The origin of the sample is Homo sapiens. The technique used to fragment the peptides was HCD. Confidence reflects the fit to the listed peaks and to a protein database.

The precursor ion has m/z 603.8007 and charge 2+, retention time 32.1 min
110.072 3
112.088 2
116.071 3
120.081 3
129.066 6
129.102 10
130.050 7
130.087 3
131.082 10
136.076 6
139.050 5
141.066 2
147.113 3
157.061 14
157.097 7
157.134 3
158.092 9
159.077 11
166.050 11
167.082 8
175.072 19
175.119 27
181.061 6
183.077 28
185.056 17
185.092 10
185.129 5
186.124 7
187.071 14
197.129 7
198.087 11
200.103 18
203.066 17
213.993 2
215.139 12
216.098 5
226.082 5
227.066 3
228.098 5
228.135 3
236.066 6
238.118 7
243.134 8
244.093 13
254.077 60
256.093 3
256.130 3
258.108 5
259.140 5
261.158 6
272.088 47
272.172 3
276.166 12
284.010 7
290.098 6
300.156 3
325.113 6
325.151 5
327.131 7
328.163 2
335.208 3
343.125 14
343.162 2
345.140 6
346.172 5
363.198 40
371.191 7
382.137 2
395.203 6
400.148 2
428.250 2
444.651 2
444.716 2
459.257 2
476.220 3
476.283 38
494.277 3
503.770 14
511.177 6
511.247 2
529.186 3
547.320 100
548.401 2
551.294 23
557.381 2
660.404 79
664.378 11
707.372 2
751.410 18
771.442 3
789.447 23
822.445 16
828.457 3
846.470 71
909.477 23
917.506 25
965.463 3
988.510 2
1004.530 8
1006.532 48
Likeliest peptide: DSSAGEIALSTR
P(correct): 0.99
Lower-ranked matches: nothing close
PTMs: none
Elemental formula: C48H83N15O21
Calculated monoisotopic mass: 1205.5888 Da
Mass error: -1.6 ppm
Backbone bonds with an ion: 10 of 11
Protein's organism: Homo sapiens
Neutral mass: 1205.587 Da
Residues the ladder does not order: D1-S2
Matched peaks: 112.088 [imm(R-NH3)], 129.066 [int AG], 131.082 [int SA-CO], 141.066 [int SA-H2O], 157.134 [int IA-CO], 158.092 [y1-NH3+], 159.077 [int SA], 175.072 [a2+], 175.119 [y1+], 185.056 [b2-H2O+], 185.129 [int IA], 187.071 [int GE], 198.087 [int SAG-H2O], 203.066 [b2+], 215.139 [int EI-CO], 216.098 [int SAG], 243.134 [int EI], 258.108 [int AGE], 259.140 [y2-NH3+], 272.088 [b3-H2O+], 276.166 [y2+], 290.098 [b3+], 300.156 [int GEI], 343.125 [b4-H2O+], 345.140 [int SAGE], 346.172 [y3-NH3+], 363.198 [y3+], 371.191 [int AGEI], 400.148 [b5-H2O+], 459.257 [y9++], 476.283 [y4+], 529.186 [b6-H2O+], 547.320 [y5+], 660.404 [y6+], 771.442 [y7-H2O+], 789.447 [y7+], 828.457 [y8-H2O+], 846.470 [y8+], 917.506 [y9+], 1004.530 [y10+]